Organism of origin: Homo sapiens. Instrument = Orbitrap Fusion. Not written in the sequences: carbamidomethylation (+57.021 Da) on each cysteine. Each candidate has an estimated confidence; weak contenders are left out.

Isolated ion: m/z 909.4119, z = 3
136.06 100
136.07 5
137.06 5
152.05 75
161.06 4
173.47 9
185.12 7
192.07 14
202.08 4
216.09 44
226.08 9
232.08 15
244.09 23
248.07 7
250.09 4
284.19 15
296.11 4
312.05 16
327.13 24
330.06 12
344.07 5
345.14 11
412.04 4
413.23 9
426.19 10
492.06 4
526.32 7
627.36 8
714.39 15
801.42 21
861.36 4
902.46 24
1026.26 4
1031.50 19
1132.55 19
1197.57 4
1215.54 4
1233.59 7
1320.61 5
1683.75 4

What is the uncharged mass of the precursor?
Neutral mass = 3 × (m/z − 1.00728) = 2725.214 Da.

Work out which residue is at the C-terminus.
Arginine [R].

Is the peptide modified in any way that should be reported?
Yes, the peptide is modified: a heavy SILAC label on R26.

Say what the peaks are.
185.12,y1
284.19,y2
413.23,y3
526.32,y4
627.36,y5
714.39,y6
801.42,y7
902.46,y8
1031.50,y9
1132.55,y10
1233.59,y11
1320.61,y12
244.09,b2
345.14,b3
226.08,b2-H2O
327.13,b3-H2O
426.19,b4-H2O
202.08,internal SN

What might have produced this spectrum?
NETVSSNSSNNTGNSTTETSSTLEVR[Label:13C(6)15N(4)], probability 0.99